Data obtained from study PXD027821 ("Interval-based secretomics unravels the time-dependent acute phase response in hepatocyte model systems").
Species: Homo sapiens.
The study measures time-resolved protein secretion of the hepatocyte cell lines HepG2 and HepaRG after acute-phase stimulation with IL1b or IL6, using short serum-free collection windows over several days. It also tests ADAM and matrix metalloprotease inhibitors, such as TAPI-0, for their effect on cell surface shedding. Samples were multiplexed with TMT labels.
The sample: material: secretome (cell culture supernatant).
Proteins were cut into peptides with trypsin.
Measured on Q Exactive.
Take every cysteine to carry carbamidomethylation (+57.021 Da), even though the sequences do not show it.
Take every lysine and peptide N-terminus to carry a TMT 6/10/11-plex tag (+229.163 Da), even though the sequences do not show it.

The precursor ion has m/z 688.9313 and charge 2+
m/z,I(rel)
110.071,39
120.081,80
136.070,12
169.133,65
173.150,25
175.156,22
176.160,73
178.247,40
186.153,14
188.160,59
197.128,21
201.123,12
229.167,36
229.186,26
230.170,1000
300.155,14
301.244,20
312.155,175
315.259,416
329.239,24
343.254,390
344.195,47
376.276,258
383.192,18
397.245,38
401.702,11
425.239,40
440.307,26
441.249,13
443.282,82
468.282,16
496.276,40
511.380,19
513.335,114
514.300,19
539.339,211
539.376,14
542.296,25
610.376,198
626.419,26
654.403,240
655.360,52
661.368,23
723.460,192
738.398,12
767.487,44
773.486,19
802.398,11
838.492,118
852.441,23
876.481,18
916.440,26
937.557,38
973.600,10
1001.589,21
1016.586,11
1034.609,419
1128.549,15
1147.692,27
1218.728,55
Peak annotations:
230.170  cleaved tag
1034.609  y7
315.259  a1
343.254  b1
376.276  y1
654.403  b4
539.339  y2
610.376  y3
723.460  y4
312.155  int(PVD)
838.492  y5
169.133  int(PV-28)
767.487  b5
425.239  int(PVDI)
496.276  int(PVDIA)
937.557  y6
440.307  b2
197.128  int(PV)
1001.589  b7
511.380  a3
300.155  int(DIA)
539.376  b3
Shortlist:
- LPVDIAYK	confident
PTMs: only the fixed ones; Theoretical neutral mass: 1375.8481 Da; Precursor mass error: -0.0 ppm; Protein match: Desmoplakin (DSP, P15924); Protein's organism: Homo sapiens; Observed mass: 1375.848 Da; Order not fixed by the main ion series: none